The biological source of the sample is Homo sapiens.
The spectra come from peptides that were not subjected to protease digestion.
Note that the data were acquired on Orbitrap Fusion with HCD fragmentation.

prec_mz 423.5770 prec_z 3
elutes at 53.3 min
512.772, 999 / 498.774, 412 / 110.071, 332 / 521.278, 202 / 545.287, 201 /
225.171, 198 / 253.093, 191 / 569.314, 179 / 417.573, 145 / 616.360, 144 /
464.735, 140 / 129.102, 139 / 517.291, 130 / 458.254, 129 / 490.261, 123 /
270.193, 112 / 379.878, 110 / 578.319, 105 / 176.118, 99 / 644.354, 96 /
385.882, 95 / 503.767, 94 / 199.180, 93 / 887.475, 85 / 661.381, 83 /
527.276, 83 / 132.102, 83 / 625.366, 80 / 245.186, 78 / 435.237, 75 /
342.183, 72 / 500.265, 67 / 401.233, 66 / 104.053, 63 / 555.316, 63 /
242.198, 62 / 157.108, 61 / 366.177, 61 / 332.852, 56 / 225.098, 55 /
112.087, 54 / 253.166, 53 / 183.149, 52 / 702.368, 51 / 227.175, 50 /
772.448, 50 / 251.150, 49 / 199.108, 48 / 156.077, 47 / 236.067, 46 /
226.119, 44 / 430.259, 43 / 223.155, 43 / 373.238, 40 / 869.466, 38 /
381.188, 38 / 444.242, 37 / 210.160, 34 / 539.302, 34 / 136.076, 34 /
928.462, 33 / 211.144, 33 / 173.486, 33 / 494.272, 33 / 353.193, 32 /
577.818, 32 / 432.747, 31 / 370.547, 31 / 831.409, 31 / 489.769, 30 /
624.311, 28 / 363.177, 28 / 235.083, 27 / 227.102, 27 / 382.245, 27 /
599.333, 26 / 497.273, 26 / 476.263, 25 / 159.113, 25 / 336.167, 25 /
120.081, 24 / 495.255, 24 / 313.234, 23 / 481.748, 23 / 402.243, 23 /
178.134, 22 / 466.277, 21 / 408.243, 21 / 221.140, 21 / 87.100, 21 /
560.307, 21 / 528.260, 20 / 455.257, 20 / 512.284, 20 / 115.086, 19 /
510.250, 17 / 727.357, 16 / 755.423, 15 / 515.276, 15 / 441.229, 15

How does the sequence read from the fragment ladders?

Precursor at m/z 423.5770 and 3+, hence neutral mass 1267.709 Da.

The y series goes from the C-terminus, and its starting value is water plus a proton (19.018):
y1 132.102: +113.084 = L/I
y2 245.186: +113.084 = L/I
y3 382.245: +137.059 = H
y4 497.273: +115.028 = D
y5 625.366: +128.093 = K
Step from the final y ion to the whole peptide (MH+): 643.35 = an unresolved gap

The b series is read from the N-terminus and starts from a proton (1.007):
b2 270.193: +269.186 = tentatively L/I + R, order unknown
b3 401.233: +131.040 = M
b4 458.254: +57.021 = G
b5 545.287: +87.033 = S
b6 644.354: +99.067 = V
b7 772.448: +128.094 = K
b8 887.475: +115.027 = D
MH+ minus water minus the last b ion: 363.23 = an unresolved gap

Sequence with mass gaps: <269.186>MGSVKDHLL. Read L as L or I.

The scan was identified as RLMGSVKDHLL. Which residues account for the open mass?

RL accounts for the 269.186 gap (calc. 269.185).
Peptide mass: 1267.707 Da (calculated).

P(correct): 99%
Explained peaks: {"imm(M)": 104.053, "imm(H)": 110.071, "imm(R-NH3)": 112.087, "y1": 132.102, "internal-HL-CO": 223.155, "internal-DH-CO": 225.098, "y2-H2O": 227.175, "a2": 242.198, "y2": 245.186, "internal-HL": 251.150, "internal-DH": 253.093, "b2-NH3": 253.166, "b2": 270.193, "internal-DHL": 366.177, "a3": 373.238, "internal-KDH": 381.188, "y3": 382.245, "b3": 401.233, "p-H2O^3": 417.573, "a4": 430.259, "b8-H2O^2": 435.237, "b4-NH3": 441.229, "b8^2": 444.242, "b4": 458.254, "internal-KDHL": 494.272, "y4": 497.273, "y9^2": 500.265, "b9-H2O^2": 503.767, "b9^2": 512.772, "a5": 517.291, "b5-H2O": 527.276, "b5-NH3": 528.260, "b5": 545.287, "b10-H2O^2": 560.307, "b10^2": 569.314, "a6": 616.360, "y5": 625.366, "b6": 644.354, "b7-NH3": 755.423, "b7": 772.448, "b8-H2O": 869.466, "b8": 887.475}